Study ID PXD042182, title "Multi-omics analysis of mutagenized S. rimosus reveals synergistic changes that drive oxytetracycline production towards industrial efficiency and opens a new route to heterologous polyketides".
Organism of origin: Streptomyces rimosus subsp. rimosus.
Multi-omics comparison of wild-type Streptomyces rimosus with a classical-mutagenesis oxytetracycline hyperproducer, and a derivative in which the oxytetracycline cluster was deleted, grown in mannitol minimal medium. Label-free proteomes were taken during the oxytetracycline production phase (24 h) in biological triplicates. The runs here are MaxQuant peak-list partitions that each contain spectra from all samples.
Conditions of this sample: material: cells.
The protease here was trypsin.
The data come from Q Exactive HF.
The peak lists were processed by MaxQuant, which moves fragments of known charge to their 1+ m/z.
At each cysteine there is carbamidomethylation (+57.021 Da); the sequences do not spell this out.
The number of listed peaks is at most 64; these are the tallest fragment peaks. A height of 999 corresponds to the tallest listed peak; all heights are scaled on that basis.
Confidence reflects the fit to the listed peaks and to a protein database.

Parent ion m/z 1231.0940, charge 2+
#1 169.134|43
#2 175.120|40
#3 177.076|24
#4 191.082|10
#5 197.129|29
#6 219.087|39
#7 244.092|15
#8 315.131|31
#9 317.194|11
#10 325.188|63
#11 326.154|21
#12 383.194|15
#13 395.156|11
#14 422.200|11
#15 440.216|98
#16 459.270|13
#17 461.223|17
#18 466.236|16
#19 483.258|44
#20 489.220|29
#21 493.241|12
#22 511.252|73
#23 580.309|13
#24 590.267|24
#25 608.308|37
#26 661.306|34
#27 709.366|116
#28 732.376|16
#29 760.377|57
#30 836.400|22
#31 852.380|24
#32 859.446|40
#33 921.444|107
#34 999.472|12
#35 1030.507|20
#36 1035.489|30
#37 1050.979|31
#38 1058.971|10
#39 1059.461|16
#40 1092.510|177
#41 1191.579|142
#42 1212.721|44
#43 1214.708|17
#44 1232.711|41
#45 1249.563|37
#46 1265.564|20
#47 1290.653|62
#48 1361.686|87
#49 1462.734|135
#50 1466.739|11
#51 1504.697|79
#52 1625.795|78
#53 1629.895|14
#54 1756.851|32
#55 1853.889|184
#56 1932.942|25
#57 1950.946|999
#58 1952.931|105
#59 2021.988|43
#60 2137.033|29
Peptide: PVQDAPPMYTAVVGNPDSYAAAAR
Assignment confidence: confident, 99%
Formula: C108H165N29O35S
Error: -0.4 ppm
Backbone bonds with an ion: 18 of 23
Protein match: Linear gramicidin synthase subunit B (lgrB1, A0ABY3YSQ8)
Protein's organism: Streptomyces rimosus
Residues the ladder does not order: P1-V2, P16-D17, S18-Y19
Matched peaks: y19 = 1950.946; y18 = 1853.889; y11 = 1092.510; y12 = 1191.579; y15 = 1462.734; y7 = 709.366; y9 = 921.444; b4 = 440.216; y14 = 1361.686; y16 = 1625.795; b5 = 511.252; b3 = 325.188; y13 = 1290.653; a5 = 483.258; y20 = 2021.988; a2 = 169.134; y1 = 175.120; b6 = 608.308; PPMYTA internal = 661.306; y17 = 1756.851; QDA internal = 315.131; y10 = 1035.489; PPMY internal = 489.220; b2 = 197.129; y19-H2O = 1932.942; PPMYT internal = 590.267; b8 = 836.400; PPM internal = 326.154; QD internal = 244.092; y5 = 459.270; a6 = 580.309; b9 = 999.472; b5-H2O = 493.241; y3 = 317.194